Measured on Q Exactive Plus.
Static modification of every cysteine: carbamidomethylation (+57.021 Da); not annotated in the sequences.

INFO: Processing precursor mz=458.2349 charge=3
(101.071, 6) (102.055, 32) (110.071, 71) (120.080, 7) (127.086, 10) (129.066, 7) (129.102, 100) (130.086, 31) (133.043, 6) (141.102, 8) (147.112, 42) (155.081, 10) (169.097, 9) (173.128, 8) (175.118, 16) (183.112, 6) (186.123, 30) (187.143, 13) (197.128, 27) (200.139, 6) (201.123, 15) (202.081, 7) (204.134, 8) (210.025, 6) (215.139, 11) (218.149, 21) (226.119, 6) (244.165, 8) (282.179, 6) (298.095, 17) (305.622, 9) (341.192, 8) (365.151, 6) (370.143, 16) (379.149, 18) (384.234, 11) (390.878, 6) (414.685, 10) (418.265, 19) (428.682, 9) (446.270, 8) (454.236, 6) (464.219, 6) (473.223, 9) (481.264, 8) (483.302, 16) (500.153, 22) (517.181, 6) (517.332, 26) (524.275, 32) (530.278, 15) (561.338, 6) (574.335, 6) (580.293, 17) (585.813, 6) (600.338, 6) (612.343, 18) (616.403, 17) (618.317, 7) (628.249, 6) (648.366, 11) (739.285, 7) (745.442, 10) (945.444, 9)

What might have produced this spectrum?
HCSDKEVVSLAK (confidence 0.99)

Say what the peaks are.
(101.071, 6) [unknown] (102.055, 32) [E immonium] (110.071, 71) [H immonium] (120.080, 7) [unknown] (127.086, 10) [unknown] (129.066, 7) [unknown] (129.102, 100) [y1-H2O] (130.086, 31) [y1-NH3] (133.043, 6) [C(cam) immonium] (141.102, 8) [unknown] (147.112, 42) [y1] (155.081, 10) [unknown] (169.097, 9) [unknown] (173.128, 8) [unknown] (175.118, 16) [unknown] (183.112, 6) [unknown] (186.123, 30) [unknown] (187.143, 13) [unknown] (197.128, 27) [unknown] (200.139, 6) [y2-H2O] (201.123, 15) [y2-NH3] (202.081, 7) [unknown] (204.134, 8) [unknown] (210.025, 6) [unknown] (215.139, 11) [unknown] (218.149, 21) [y2] (226.119, 6) [unknown] (244.165, 8) [unknown] (282.179, 6) [unknown] (298.095, 17) [b2] (305.622, 9) [b5-H2O(2+)] (341.192, 8) [unknown] (365.151, 6) [unknown] (370.143, 16) [b6-H2O(2+)] (379.149, 18) [b6(2+)] (384.234, 11) [unknown] (390.878, 6) [unknown] (414.685, 10) [unknown] (418.265, 19) [y4] (428.682, 9) [b7(2+)] (446.270, 8) [unknown] (454.236, 6) [unknown] (464.219, 6) [unknown] (473.223, 9) [unknown] (481.264, 8) [unknown] (483.302, 16) [unknown] (500.153, 22) [b4] (517.181, 6) [unknown] (517.332, 26) [y5] (524.275, 32) [unknown] (530.278, 15) [unknown] (561.338, 6) [unknown] (574.335, 6) [unknown] (580.293, 17) [unknown] (585.813, 6) [unknown] (600.338, 6) [unknown] (612.343, 18) [unknown] (616.403, 17) [y6] (618.317, 7) [y11(2+)] (628.249, 6) [b5] (648.366, 11) [unknown] (739.285, 7) [b6-H2O] (745.442, 10) [y7] (945.444, 9) [unknown]

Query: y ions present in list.
y1, y2, y4, y5, y6, y7 and y11.

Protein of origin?
Transcription elongation factor A protein 3 (Tcea3, P23881), residues 58 to 69.

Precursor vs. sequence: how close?
Computed m/z 458.2345, giving +0.9 ppm error.

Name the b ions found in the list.
b2, b4, b5, b6 and b7.